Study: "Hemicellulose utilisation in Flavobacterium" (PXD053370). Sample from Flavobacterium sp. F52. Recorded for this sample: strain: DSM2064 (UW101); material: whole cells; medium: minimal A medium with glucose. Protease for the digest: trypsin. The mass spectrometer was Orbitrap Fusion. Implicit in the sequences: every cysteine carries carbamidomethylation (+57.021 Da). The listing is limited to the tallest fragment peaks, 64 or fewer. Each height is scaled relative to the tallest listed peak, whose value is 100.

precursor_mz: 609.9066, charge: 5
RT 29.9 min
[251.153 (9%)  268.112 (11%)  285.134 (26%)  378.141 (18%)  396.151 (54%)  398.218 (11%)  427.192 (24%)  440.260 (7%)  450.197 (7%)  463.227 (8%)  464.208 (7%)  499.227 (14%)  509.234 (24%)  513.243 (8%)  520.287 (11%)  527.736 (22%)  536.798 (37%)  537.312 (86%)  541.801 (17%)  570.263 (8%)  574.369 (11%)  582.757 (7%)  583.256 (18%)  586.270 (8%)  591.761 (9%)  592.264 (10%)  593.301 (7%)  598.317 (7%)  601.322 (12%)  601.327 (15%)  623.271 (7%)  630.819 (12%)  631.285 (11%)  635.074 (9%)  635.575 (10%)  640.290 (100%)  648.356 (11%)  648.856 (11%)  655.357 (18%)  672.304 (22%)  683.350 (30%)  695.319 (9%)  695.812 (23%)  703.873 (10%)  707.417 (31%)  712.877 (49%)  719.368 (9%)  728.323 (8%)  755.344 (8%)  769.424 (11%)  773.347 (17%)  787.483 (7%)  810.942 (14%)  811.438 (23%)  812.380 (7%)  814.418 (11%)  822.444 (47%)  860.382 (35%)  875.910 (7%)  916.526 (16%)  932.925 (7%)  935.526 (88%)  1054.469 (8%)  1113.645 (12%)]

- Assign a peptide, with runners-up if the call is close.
  EEHIPILIHVNELTQPQGHSTSGSHER (prob. 0.99)

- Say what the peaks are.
  y6 (672.304), y7 (773.347), y8 (860.382), y9^2+ (499.227), y10 (1054.469), y10^2+ (527.736), y11^2+ (591.761), y12^2+ (640.290), y12^3+ (427.192), y16^2+ (875.910), y17^2+ (932.925), b3 (396.151), b4 (509.234), b6 (719.368), b9^2+ (541.801), b11^2+ (648.356), b12^2+ (712.877), b13^2+ (769.424), y7-H2O (755.344), y11-H2O^2+ (582.757), y11-NH3^2+ (583.256), y12-H2O^2+ (631.285), y13-H2O^2+ (695.319), y13-NH3^2+ (695.812), b3-H2O (378.141), b12-H2O^2+ (703.873), b14-H2O^2+ (810.942), b14-NH3^2+ (811.438), internal-PILIH (574.369), y11^2+ isotope (592.264), b11^2+ isotope (648.856)
Likely interfering peptide: FHLDGIPPAPR, 2+, precursor 610.33. Ions: b2 (285.134), b3 (398.218), y4 (440.260), b4 (513.243), y5 (537.312), b5 (570.263), b6 (683.350), y7 (707.417), y8 (822.444), y9 (935.526)